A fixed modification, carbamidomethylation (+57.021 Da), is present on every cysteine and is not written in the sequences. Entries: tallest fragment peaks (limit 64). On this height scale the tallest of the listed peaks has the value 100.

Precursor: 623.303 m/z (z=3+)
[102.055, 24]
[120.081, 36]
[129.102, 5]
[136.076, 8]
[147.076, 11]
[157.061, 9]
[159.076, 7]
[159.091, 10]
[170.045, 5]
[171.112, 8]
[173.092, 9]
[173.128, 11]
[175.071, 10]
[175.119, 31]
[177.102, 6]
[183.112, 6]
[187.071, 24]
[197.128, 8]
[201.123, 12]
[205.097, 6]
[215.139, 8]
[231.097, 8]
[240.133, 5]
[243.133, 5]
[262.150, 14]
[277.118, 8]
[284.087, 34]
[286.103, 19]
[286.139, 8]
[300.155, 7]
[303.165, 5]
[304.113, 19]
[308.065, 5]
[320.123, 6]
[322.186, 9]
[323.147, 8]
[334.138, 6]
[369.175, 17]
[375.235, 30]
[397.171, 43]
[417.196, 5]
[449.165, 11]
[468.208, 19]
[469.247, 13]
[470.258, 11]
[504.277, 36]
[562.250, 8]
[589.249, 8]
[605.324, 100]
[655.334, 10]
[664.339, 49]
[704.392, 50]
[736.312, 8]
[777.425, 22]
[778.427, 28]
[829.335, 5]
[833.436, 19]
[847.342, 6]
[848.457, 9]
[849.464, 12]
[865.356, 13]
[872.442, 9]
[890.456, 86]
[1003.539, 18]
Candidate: SSELDGFEIGEVTEISR (prob. 99%)
Molecular formula: C79H126N20O32
Bonds covered: 14 of 16
Neutral mass: 1866.887 Da
Annotated peaks:
| m/z | ion |
|---|---|
| 102.055 | E immonium |
| 120.081 | F immonium |
| 147.076 | a2 |
| 157.061 | b2-H2O |
| 159.076 | GE-CO internal |
| 171.112 | IG internal |
| 173.128 | VT-CO internal |
| 175.071 | b2 |
| 175.119 | y1 |
| 177.102 | GF-CO internal |
| 183.112 | VT-H2O internal |
| 187.071 | GE internal |
| 201.123 | VT internal |
| 205.097 | GF internal |
| 215.139 | EL-CO internal |
| 231.097 | TE internal |
| 243.133 | EL internal |
| 262.150 | y2 |
| 277.118 | FE internal |
| 286.103 | b3-H2O |
| 286.139 | LDG internal |
| 300.155 | EIG internal |
| 303.165 | y5 2+ |
| 304.113 | b3 |
| 320.123 | DGF internal |
| 334.138 | GFE internal |
| 375.235 | y3 |
| 417.196 | b4 |
| 449.165 | DGFE internal |
| 504.277 | y4 |
| 589.249 | b6 |
| 605.324 | y5 |
| 704.392 | y6 |
| 736.312 | b7 |
| 833.436 | y7 |
| 847.342 | b8-H2O |
| 865.356 | b8 |
| 872.442 | y8-H2O |
| 890.456 | y8 |
| 1003.539 | y9 |

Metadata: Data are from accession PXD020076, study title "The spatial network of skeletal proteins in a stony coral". This one is from Stylophora pistillata. Protease: trypsin. Instrument | Q Exactive HF.